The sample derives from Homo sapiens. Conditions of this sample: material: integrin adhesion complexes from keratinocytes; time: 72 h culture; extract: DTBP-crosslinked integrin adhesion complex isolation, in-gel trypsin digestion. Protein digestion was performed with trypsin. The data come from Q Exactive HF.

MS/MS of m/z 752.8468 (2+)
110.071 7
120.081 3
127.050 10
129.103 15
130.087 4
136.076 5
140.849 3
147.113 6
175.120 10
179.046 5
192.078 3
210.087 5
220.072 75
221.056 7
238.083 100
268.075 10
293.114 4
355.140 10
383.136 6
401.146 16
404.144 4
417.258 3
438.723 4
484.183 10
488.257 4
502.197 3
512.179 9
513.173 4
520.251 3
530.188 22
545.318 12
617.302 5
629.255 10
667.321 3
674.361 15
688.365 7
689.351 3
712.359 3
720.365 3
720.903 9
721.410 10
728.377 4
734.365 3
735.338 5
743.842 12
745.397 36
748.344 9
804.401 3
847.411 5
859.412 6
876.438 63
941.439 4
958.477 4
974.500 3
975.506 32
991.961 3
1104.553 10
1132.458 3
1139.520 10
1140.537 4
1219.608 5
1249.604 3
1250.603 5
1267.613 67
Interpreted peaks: nothing assigned
Interpretation: no confident match